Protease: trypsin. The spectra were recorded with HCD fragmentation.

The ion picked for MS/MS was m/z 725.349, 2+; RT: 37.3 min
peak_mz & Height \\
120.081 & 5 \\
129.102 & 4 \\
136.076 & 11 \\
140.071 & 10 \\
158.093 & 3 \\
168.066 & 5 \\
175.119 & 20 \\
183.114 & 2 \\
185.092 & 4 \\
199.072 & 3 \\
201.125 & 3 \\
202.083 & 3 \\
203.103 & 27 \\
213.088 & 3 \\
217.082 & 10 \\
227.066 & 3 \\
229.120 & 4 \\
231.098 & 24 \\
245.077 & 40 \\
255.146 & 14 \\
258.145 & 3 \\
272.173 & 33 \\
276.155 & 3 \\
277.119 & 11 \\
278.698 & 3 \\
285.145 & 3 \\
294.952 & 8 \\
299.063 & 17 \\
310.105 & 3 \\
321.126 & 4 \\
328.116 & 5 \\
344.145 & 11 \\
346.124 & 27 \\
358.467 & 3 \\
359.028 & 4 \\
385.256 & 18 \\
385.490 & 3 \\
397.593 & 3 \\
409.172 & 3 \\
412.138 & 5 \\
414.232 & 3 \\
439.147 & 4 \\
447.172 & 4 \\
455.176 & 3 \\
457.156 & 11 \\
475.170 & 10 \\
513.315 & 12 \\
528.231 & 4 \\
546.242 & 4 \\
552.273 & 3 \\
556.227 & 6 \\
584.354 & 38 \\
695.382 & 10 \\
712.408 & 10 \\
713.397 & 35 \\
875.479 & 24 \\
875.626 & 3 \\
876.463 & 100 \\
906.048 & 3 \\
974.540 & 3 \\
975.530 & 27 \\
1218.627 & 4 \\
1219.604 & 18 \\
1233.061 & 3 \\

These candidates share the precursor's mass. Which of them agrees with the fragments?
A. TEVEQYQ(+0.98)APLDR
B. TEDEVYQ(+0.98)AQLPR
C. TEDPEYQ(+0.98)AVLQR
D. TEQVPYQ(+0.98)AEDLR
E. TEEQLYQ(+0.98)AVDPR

Chosen: B (TEDEVYQ(+0.98)AQLPR). Matching b and y ions: 3 for A, 12 for B, 4 for C, 3 for D and 4 for E.

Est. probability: 0.99
Interpreted peaks: Imm-Y (136.076), y1-NH3 (158.093), y1 (175.119), int(EV-CO) (201.125), a2 (203.103), b2-H2O (213.088), int(ED-CO) (217.082), int(ED-H2O) (227.066), int(EV) (229.120), b2 (231.098), int(ED) (245.077), y2-NH3 (255.146), y2 (272.173), b3-H2O (328.116), int(DEV) (344.145), b3 (346.124), y3 (385.256), a4 (447.172), b4-H2O (457.156), b4 (475.170), y4 (513.315), b5-H2O (556.227), y5 (584.354), y6 (713.397), y7 (876.463), y8 (975.530), y10 (1219.604)